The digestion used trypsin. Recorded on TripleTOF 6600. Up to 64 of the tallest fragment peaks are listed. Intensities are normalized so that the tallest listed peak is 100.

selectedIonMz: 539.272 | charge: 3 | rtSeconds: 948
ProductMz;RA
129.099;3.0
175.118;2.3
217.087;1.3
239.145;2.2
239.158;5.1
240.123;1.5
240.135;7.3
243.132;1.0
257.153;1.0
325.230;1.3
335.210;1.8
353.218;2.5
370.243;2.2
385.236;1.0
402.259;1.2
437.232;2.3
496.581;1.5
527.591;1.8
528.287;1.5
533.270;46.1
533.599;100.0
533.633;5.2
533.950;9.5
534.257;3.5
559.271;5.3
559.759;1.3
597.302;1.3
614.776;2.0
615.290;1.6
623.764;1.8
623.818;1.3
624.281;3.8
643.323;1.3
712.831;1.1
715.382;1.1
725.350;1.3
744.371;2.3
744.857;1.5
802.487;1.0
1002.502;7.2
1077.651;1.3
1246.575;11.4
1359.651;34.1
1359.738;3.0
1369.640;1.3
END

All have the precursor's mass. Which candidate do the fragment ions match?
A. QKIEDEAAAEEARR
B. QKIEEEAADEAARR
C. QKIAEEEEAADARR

QKIEDEAAAEEARR, listed as A. A count of matched b and y ions gives 9 for A, 7 for B and 6 for C.

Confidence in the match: 99%
Fragment ions: 175.118 is y1, 240.135 is b2-NH3, 257.153 is y4-H2O^2, 353.218 is b3-NH3, 370.243 is b3, 385.236 is y3-NH3, 402.259 is y3, 437.232 is y8^2, 533.270 is precursor-H2O^3, 533.599 is precursor-NH3^3, 534.257 is b10-H2O^2, 559.271 is y10^2, 614.776 is y11-H2O^2, 643.323 is y5-NH3, 712.831 is b13-NH3^2, 725.350 is b6-H2O, 744.371 is y13^2, 1002.502 is y9, 1246.575 is y11, 1359.651 is y12